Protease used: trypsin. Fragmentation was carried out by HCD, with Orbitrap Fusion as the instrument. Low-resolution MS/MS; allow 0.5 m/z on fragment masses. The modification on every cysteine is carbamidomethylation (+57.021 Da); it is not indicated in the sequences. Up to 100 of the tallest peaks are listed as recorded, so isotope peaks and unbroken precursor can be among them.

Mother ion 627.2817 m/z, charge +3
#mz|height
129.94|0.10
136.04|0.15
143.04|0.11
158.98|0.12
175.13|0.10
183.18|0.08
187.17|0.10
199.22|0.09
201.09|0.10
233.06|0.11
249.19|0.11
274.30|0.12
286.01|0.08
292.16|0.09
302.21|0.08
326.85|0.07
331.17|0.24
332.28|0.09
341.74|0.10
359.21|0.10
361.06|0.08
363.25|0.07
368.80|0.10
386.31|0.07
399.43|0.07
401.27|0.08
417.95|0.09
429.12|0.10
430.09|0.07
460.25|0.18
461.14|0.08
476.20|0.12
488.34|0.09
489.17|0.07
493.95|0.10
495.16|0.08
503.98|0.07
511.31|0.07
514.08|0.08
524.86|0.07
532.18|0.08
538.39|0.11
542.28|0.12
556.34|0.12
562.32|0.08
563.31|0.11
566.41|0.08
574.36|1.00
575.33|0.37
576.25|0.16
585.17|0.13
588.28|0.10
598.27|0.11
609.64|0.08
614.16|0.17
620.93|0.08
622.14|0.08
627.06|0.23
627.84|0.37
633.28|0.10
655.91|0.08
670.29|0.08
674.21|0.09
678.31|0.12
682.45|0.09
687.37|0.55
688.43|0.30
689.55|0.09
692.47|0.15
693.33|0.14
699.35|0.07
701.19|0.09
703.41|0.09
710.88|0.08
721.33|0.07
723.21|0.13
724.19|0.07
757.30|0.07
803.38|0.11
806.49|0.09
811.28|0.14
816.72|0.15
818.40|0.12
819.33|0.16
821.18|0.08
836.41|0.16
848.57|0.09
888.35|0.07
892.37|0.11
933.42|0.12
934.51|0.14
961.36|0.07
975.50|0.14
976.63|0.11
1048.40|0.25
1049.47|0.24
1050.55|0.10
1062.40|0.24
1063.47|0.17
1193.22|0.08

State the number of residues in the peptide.
It contains 17 residues.

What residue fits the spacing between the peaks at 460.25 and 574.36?
Difference 114.11, in line with asparagine (N) (residue mass 114.04).

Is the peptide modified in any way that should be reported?
No, there is none to report.

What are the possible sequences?
1) WDGATMGLDDMINEGVR, probability 99%

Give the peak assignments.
[(175.13, "y1 +R"), (274.30, "y2 +V"), (331.17, "y3 +G"), (460.25, "y4 +E"), (574.36, "y5 +N"), (687.37, "y6 +I"), (818.40, "y7 +M"), (933.42, "y8 +D"), (1048.40, "y9 +D"), (524.86, "y9++"), (609.64, "y11++ +GL"), (302.21, "b2 +WD"), (359.21, "b3 +G"), (1062.40, "b10"), (710.88, "b13++ +MIN"), (670.29, "y6-NH3"), (575.33, "y5 M+1"), (688.43, "y6 M+1"), (1063.47, "b10 M+1")]

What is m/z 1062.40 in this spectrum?
The m/z 1062.40 peak is b10, meaning the first 10 residues (WDGATMGLDD), charge 1+.